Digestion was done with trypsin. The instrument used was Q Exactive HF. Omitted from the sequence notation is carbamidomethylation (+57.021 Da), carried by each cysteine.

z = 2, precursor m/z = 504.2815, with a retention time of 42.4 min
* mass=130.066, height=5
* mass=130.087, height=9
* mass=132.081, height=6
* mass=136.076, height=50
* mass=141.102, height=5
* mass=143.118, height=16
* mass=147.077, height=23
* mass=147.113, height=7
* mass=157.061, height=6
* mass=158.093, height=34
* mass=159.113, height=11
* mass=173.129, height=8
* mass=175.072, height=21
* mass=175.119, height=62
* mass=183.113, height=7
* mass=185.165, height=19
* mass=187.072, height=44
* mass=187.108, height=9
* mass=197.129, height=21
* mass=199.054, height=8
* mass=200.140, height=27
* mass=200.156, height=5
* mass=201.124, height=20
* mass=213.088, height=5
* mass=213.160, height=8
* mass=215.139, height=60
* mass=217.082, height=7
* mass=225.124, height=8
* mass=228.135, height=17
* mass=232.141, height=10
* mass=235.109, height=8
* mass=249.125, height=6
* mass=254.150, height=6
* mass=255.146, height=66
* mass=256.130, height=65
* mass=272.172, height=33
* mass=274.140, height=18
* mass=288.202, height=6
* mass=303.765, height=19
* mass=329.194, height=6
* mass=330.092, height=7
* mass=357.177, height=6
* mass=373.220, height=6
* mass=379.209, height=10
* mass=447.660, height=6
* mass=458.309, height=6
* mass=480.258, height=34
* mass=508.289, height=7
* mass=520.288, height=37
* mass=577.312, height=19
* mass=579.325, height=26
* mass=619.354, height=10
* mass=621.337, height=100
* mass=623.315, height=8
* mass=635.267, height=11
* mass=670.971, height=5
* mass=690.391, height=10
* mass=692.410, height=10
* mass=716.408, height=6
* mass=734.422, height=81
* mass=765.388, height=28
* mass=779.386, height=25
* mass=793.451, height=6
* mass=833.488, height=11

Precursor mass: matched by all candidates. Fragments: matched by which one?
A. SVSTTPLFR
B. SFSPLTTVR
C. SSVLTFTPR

The answer is C, SSVLTFTPR. Count of matched b and y ions: 4 for A, 2 for B and 9 for C.

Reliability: 99%
Marked peaks:
147.077  a2
157.061  b2-18
158.093  y1-17
159.113  SV-28 internal
175.072  b2
175.119  y1
185.165  VL-28 internal
187.108  SV internal
197.129  LT-18 internal
213.160  VL internal
215.139  LT internal
249.125  TF internal
255.146  y2-17
256.130  b3-18
272.172  y2
274.140  b3
373.220  y3
520.288  y4
621.337  y5
716.408  y6-18
734.422  y6
833.488  y7